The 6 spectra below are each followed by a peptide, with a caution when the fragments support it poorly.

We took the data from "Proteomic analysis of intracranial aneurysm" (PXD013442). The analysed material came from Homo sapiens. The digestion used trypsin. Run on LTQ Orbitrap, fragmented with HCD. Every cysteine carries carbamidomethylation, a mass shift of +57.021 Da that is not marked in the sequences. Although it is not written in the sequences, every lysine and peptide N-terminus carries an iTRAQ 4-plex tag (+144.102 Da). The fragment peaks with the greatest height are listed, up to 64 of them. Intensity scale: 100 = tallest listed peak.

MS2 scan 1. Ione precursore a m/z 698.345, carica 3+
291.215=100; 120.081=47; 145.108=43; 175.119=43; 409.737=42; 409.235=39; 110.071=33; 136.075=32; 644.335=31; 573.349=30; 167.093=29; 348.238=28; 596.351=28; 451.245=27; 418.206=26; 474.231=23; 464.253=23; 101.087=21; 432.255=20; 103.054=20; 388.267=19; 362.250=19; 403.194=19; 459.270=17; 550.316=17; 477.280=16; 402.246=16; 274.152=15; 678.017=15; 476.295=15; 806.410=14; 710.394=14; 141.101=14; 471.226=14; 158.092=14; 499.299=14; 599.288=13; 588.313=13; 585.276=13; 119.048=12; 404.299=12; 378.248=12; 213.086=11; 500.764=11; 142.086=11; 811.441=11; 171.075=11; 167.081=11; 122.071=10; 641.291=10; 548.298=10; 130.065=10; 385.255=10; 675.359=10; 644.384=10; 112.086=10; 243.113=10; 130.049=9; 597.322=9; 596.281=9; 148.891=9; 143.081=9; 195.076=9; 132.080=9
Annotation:
291.215  y1
451.245  y2
550.316  y3
585.276  b4
471.226  b7^2+
641.291  b11-H2O^2+
110.071  immonium H
145.108  tag ion
Candidate: SSEHINEGETAMLVCK
Posterior probability: 0.65
Competing matches: none of these (confidence 0.35)

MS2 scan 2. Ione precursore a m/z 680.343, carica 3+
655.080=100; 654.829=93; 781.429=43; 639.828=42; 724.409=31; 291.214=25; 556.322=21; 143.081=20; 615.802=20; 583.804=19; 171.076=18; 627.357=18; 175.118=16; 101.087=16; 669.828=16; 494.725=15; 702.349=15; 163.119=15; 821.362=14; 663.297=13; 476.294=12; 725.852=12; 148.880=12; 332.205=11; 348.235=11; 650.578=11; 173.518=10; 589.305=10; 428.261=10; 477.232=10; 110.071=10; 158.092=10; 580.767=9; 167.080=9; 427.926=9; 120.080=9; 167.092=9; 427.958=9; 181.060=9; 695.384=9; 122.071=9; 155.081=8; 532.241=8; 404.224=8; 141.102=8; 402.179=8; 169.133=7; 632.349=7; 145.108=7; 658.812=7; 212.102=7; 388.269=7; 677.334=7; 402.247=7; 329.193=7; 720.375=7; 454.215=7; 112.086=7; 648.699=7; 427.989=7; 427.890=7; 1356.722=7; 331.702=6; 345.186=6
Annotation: no assignments
Candidate: no peptide assigned

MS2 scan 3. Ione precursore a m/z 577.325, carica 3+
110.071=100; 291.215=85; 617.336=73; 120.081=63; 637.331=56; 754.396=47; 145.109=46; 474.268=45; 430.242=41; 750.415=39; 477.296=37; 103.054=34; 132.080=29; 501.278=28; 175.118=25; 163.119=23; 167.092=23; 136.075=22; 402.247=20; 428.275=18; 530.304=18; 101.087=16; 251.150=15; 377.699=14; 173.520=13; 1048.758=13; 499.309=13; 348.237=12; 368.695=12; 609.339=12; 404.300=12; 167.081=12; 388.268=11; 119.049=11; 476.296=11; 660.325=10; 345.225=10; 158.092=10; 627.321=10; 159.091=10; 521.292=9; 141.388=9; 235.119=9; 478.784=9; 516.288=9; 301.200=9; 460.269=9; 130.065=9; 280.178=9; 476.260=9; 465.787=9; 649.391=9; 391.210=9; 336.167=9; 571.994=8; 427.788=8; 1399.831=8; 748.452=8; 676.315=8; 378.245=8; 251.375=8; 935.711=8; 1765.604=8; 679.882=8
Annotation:
175.118  y1
530.304  y4
617.336  y5
754.396  y6
377.699  y6^2+
345.225  b2
474.268  b3
637.331  b4
750.415  b5
158.092  y1-NH3
368.695  y6-H2O^2+
609.339  a4
110.071  immonium H
136.075  immonium Y
145.109  tag ion
Candidate: SLEYLLLHSNQLR
Posterior probability: 0.95

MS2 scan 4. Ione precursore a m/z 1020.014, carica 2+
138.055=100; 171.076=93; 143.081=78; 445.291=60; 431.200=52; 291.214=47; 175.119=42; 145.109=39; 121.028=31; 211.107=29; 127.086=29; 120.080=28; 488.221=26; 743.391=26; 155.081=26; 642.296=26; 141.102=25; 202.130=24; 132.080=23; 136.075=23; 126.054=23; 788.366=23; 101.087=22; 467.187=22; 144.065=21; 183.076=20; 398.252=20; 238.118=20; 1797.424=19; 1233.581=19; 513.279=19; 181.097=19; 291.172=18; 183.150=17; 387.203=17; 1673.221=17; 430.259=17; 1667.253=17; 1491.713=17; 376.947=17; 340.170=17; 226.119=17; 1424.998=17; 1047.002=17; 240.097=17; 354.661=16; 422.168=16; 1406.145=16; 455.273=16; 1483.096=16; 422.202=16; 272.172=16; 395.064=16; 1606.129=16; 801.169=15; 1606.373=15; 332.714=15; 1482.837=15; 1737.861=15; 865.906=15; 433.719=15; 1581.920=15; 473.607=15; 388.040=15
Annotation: no assignments
Candidate: none found

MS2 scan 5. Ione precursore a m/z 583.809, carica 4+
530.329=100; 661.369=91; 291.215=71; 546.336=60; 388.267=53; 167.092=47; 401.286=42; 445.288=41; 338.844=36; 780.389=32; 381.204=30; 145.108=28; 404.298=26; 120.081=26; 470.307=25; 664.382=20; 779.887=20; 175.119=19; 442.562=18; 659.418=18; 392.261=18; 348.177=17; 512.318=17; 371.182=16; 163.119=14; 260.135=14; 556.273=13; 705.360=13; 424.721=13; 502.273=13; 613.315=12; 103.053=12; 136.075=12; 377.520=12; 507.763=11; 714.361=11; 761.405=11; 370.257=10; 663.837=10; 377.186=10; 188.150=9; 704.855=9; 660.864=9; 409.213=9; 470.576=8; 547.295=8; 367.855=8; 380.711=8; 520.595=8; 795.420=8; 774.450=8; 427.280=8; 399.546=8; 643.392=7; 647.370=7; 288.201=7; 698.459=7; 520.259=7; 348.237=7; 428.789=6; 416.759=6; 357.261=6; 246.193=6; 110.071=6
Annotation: no assignments
Candidate: unidentified

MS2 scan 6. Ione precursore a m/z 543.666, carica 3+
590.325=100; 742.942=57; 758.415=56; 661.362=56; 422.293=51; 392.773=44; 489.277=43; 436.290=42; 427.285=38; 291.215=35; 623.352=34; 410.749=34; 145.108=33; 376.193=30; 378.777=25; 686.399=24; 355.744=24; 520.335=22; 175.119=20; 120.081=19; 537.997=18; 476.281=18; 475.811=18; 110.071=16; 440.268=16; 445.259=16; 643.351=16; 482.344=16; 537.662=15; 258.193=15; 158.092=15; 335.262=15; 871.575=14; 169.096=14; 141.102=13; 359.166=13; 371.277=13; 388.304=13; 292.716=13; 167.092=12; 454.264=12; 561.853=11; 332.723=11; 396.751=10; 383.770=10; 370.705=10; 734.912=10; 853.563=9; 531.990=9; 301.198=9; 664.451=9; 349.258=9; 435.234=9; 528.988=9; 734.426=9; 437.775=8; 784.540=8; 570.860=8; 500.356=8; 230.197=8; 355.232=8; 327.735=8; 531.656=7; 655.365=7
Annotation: no assignments
Candidate: unidentified